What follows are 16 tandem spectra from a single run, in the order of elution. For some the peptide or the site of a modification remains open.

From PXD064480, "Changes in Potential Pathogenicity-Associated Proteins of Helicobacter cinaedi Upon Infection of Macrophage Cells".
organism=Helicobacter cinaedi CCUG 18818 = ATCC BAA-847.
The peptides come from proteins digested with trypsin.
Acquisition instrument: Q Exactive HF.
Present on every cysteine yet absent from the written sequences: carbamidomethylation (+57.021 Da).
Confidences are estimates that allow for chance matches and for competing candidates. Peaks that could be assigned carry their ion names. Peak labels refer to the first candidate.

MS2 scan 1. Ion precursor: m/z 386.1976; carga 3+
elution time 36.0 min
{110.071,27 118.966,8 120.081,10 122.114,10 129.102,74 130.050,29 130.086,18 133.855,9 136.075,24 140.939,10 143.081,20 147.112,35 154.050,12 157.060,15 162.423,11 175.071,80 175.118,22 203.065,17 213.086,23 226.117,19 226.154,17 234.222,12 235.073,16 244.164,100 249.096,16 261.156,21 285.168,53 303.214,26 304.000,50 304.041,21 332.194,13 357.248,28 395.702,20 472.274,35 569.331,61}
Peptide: unassigned

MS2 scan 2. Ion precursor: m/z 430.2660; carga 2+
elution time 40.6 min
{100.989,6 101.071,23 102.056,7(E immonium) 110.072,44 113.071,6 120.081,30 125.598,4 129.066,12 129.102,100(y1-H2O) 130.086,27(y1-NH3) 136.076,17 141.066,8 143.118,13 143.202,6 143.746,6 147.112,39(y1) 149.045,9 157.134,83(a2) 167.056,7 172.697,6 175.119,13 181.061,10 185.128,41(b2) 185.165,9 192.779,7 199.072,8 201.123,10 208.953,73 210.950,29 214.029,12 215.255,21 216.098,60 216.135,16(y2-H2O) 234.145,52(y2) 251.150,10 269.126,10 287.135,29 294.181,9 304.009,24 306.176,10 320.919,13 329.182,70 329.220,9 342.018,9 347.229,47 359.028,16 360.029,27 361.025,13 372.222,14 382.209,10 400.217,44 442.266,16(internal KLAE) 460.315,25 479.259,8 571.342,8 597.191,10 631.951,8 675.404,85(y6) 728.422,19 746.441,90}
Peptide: ALKLAESK
Conf.: 0.35
Could also be: ALAKELSK - 0.25; another sequence or form - 0.40
Different peptides fit this precursor.

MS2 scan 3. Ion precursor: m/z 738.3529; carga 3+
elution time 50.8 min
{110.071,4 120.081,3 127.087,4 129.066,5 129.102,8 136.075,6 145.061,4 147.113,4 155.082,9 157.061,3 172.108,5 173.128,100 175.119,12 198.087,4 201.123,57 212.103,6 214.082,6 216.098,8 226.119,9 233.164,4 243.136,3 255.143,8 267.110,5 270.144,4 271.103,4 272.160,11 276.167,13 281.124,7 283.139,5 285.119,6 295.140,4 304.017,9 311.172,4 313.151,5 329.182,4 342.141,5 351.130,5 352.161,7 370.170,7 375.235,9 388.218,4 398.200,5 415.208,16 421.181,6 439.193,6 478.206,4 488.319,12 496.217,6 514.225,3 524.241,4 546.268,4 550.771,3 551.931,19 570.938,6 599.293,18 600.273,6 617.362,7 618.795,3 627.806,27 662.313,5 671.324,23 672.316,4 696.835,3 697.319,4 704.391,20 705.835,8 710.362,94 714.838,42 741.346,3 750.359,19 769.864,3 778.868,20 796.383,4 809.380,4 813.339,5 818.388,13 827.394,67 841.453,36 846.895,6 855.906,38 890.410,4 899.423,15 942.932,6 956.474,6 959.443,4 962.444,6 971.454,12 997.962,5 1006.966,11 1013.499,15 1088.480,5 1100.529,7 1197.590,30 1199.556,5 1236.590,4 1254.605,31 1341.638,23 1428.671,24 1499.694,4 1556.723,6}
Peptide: unknown

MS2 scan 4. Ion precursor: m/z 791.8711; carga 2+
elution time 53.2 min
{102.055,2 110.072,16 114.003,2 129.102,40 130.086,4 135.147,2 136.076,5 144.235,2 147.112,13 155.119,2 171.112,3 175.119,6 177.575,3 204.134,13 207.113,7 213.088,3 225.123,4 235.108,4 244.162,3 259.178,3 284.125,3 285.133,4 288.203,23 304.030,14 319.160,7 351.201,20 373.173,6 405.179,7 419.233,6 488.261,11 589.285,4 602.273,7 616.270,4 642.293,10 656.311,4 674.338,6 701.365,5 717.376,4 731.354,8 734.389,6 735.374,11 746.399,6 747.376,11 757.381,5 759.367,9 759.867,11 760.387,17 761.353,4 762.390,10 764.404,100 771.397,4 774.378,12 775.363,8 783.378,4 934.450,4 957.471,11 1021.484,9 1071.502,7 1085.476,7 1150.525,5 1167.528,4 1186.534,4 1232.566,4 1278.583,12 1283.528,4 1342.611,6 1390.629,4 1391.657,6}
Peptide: unknown

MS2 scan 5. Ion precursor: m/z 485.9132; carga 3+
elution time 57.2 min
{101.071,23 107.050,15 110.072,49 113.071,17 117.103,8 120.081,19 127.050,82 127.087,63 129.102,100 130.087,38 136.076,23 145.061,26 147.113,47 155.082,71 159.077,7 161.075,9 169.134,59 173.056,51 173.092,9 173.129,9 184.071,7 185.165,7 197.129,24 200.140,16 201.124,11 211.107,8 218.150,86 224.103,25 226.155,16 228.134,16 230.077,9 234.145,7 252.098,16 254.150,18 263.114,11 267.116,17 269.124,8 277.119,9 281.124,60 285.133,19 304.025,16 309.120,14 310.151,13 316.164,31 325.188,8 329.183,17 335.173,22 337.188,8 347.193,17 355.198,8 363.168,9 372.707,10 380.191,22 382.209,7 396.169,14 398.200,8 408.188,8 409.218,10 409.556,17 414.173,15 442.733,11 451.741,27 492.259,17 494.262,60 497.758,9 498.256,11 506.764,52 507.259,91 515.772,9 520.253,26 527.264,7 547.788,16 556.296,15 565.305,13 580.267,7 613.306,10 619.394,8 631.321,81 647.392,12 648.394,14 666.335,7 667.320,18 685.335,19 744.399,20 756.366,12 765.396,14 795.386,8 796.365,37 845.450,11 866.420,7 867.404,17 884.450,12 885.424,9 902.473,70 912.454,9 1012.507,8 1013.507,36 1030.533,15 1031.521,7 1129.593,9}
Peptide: no confident match

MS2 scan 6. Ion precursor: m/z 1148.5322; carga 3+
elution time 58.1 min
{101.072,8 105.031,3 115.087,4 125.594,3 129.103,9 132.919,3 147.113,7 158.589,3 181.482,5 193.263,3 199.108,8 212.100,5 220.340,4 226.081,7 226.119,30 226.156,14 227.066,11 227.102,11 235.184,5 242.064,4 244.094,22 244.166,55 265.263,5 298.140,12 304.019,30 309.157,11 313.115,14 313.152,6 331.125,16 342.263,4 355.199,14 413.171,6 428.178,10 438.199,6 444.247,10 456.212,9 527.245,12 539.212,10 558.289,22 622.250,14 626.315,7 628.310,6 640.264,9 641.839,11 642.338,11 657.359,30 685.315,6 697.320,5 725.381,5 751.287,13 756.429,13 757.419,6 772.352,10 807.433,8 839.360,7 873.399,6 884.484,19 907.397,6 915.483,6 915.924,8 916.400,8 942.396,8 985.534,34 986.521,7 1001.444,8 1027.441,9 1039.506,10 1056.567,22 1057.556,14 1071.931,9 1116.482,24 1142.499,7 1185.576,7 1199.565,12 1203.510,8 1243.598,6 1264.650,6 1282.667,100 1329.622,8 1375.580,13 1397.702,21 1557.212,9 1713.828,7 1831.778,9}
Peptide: unidentified

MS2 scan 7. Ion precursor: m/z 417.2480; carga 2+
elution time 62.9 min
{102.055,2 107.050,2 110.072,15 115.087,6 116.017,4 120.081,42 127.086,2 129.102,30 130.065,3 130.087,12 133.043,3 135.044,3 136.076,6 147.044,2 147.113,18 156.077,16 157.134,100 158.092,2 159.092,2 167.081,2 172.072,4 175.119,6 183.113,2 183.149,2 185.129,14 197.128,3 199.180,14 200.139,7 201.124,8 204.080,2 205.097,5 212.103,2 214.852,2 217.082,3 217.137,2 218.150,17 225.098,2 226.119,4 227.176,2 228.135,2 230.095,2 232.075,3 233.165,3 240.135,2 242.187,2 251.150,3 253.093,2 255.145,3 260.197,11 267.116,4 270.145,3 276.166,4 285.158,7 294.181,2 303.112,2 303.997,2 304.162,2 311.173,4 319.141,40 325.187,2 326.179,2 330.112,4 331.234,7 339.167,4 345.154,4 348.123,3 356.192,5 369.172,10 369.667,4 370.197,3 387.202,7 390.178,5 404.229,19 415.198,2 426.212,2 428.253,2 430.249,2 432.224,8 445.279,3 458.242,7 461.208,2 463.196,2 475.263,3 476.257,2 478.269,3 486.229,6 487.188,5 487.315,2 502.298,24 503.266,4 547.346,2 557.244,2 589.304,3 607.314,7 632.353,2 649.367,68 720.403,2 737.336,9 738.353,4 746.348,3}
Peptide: no confident match

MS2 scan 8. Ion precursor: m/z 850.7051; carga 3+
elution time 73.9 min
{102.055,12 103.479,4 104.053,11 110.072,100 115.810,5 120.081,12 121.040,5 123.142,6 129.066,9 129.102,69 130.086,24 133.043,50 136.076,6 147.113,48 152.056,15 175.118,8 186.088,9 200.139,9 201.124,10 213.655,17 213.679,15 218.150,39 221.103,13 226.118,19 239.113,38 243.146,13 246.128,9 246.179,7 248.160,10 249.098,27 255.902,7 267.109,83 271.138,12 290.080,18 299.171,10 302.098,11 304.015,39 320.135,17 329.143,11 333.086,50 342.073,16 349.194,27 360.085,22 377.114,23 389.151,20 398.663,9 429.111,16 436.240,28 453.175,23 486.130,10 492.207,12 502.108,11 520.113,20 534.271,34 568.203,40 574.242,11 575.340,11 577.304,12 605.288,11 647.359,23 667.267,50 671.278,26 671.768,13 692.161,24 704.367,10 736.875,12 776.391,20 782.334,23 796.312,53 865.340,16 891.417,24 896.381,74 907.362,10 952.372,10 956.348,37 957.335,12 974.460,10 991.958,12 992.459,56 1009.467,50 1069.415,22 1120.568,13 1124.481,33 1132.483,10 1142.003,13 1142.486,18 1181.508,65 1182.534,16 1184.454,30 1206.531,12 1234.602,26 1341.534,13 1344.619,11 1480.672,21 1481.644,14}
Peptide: no confident match

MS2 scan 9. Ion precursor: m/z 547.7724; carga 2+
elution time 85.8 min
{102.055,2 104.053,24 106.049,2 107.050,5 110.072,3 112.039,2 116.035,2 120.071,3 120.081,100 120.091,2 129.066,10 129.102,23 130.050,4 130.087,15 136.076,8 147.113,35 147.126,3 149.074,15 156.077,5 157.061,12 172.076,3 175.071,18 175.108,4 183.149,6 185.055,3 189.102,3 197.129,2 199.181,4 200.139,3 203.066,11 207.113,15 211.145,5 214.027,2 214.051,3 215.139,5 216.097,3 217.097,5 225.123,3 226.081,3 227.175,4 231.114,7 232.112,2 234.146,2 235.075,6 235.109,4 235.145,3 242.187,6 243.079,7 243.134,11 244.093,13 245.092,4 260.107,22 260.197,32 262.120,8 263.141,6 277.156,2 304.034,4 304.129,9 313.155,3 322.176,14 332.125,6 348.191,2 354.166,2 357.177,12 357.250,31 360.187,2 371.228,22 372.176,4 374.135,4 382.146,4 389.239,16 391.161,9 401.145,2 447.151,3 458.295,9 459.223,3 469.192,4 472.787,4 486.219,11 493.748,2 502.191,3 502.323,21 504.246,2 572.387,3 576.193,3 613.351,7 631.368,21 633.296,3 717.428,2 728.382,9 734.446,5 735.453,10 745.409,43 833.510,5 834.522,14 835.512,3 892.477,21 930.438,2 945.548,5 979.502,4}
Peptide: none found

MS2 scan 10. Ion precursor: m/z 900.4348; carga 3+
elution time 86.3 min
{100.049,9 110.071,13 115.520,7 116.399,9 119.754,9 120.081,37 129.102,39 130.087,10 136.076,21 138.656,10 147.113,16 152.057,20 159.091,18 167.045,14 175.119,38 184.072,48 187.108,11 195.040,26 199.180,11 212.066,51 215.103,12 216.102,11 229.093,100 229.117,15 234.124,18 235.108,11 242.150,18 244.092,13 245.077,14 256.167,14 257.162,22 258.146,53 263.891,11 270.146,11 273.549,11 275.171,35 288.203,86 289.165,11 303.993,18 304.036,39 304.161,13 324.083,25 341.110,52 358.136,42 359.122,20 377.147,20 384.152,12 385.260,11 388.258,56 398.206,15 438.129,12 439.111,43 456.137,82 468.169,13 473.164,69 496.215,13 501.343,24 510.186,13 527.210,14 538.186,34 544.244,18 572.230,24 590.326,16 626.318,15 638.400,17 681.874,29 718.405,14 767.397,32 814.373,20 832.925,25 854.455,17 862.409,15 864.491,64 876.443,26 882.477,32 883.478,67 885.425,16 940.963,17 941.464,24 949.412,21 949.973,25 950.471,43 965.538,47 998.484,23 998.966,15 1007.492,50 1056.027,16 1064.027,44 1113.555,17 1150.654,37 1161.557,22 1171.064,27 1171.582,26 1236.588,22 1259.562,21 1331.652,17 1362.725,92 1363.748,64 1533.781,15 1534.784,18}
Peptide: no reliable match

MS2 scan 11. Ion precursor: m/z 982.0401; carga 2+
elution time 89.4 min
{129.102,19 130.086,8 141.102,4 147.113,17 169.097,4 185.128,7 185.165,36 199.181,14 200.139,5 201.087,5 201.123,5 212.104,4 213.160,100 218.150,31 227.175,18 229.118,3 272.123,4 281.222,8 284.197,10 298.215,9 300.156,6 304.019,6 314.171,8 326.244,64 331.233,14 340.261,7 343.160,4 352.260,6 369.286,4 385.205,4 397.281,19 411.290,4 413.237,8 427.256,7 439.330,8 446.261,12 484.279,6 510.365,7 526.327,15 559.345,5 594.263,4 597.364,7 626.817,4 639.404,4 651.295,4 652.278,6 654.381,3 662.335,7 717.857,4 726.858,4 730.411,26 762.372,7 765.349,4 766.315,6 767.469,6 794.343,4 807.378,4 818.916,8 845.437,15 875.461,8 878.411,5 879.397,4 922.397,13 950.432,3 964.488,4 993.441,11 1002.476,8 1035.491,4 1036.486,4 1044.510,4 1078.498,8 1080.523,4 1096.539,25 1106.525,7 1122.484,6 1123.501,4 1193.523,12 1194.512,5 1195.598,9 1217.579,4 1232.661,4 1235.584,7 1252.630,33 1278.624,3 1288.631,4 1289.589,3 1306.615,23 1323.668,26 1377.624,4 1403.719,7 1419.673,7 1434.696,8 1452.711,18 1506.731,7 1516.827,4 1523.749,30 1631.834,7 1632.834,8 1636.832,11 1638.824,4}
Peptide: no reliable match

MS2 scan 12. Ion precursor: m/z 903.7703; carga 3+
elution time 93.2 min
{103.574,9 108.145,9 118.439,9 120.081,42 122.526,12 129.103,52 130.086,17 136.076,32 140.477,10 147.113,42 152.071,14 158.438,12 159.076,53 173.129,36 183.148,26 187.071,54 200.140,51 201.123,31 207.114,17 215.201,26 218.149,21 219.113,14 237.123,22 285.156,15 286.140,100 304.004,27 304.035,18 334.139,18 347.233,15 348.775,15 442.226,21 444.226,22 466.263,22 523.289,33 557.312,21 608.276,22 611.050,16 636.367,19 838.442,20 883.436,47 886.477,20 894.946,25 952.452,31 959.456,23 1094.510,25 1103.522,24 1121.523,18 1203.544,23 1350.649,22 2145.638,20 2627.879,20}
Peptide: no confident match

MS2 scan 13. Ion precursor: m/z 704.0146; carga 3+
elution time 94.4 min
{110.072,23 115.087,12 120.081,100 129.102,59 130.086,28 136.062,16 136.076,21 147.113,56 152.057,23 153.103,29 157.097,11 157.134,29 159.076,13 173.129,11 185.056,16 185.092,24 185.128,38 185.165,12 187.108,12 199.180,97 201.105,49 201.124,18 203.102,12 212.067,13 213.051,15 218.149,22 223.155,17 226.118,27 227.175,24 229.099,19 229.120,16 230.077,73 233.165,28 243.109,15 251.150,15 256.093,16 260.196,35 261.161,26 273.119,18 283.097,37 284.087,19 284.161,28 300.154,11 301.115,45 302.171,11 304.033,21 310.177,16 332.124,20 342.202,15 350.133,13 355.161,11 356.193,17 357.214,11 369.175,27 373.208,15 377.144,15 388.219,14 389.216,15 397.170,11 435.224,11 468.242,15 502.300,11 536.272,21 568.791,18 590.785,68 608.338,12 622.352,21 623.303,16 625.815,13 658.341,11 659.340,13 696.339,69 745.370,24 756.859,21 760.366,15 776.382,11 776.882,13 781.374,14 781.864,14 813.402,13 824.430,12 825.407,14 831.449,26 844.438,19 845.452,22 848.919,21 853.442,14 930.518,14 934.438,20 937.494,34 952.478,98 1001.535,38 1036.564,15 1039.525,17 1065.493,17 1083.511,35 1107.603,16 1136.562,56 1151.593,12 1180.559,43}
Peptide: no confident match

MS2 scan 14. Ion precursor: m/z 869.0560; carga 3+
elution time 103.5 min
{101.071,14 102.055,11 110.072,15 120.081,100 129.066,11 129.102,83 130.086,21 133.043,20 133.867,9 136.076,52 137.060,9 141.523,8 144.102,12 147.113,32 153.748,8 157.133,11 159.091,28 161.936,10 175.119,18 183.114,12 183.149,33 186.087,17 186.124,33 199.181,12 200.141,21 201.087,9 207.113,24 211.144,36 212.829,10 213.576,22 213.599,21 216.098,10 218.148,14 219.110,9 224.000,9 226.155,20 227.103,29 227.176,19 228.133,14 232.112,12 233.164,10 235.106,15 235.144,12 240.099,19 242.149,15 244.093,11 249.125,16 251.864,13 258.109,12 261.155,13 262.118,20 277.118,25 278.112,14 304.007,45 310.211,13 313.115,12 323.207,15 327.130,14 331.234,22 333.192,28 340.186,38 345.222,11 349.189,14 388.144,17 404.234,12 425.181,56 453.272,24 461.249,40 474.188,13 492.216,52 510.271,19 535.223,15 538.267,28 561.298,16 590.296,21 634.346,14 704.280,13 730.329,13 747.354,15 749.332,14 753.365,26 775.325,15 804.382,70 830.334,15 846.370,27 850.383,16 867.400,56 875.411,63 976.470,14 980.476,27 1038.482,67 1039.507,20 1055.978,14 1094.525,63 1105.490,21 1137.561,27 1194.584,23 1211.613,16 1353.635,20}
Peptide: no confident match

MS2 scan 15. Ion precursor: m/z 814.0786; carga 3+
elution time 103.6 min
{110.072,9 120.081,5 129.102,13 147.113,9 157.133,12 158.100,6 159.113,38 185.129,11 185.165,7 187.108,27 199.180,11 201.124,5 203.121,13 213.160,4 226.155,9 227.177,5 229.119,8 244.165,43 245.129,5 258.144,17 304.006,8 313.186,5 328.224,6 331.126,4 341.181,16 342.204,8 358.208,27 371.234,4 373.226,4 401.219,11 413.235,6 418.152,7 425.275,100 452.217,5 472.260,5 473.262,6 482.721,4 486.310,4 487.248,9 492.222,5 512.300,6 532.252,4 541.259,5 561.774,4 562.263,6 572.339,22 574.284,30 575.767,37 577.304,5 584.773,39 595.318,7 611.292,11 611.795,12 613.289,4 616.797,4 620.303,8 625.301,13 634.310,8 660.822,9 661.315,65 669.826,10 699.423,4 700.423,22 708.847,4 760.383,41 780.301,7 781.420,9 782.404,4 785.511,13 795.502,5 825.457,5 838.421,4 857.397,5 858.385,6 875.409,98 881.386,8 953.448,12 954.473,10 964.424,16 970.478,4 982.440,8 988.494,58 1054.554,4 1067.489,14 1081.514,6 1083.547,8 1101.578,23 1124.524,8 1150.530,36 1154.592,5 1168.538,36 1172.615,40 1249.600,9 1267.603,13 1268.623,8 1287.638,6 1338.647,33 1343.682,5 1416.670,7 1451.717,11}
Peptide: no reliable match
Several fragments fit a peptide of similar m/z: IVEGFEEALEHISR, 2+, precursor 814.92. Ions: b2 213.160, b3 342.204, y7 825.457, b8 875.409, b9 988.494, y9 1083.547, y11 1287.638, y12 1416.670

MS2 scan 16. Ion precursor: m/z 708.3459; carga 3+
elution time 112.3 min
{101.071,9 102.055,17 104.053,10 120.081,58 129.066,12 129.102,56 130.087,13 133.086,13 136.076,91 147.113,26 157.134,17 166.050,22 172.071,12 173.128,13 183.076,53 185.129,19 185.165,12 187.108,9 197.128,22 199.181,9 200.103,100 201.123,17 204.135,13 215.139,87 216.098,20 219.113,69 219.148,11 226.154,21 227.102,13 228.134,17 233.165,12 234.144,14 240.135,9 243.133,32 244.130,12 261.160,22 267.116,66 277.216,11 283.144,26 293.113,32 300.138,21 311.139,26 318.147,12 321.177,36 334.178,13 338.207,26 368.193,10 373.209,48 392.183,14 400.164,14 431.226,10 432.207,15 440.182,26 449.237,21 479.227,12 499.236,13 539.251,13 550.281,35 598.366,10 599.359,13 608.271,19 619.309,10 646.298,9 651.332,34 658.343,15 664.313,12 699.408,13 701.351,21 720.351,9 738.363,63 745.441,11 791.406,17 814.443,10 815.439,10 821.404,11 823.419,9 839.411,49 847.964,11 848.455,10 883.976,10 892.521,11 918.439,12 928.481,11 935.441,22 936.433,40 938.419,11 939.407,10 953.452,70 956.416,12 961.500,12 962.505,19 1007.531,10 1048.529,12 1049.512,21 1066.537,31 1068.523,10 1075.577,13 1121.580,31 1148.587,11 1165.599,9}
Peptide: unknown